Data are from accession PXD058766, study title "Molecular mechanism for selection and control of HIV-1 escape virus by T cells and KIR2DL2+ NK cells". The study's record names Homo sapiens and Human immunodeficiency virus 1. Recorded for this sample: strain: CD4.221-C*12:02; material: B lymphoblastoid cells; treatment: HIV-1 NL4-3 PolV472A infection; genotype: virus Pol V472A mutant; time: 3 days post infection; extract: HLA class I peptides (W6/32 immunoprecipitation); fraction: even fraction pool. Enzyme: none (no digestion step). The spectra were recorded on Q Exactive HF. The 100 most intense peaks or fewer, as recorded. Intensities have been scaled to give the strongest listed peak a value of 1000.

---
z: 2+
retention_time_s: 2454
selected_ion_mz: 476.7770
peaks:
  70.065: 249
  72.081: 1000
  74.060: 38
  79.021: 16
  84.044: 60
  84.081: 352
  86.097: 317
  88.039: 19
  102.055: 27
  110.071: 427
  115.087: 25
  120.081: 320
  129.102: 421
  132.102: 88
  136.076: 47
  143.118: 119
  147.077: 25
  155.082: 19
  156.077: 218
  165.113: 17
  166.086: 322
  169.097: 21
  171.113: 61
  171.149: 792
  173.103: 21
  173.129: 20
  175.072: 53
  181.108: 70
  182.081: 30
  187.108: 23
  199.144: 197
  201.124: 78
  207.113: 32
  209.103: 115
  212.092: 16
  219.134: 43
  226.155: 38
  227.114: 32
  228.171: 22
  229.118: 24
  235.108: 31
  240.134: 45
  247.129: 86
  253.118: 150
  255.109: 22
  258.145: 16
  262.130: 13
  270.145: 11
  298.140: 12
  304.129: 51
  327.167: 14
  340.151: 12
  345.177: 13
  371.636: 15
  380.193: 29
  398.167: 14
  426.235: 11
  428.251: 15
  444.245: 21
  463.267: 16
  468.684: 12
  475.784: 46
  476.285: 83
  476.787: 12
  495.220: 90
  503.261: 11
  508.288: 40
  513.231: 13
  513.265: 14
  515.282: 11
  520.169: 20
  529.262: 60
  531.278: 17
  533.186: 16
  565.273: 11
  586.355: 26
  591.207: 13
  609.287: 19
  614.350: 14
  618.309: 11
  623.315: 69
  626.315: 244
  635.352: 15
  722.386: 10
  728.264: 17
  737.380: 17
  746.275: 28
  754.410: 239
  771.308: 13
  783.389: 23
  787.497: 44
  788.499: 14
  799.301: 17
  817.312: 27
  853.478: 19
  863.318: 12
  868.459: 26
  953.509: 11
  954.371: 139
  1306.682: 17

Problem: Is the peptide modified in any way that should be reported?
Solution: No, there is none to report.

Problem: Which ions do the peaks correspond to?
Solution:
132.102,y1
247.129,y2
529.262,y5
626.315,y6
754.410,y7
853.478,y8
199.144,b2
229.118,y2-18
609.287,y6-17
737.380,y7-17
171.149,a2
155.082,internal PG
226.155,internal KP
228.171,internal VK
380.193,internal PPGQ
398.167,internal PGQD
495.220,internal PPGQD
70.065,Imm-P
72.081,Imm-V
84.044,Imm-Q-17
84.081,Imm-K-17
86.097,Imm-L/I
88.039,Imm-D

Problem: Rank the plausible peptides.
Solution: VVKPPGQDL
Est. probability: 0.99

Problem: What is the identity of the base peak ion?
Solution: m/z 72.081: Imm-V, the immonium ion of valine.

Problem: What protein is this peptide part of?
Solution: Coiled-coil domain-containing protein 138 (CCDC138, Q96M89, Homo sapiens), residues 5 to 13.

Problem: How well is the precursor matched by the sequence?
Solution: The deviation from the calculated m/z of 476.7767 is +0.5 ppm.

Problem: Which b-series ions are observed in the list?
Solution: b2.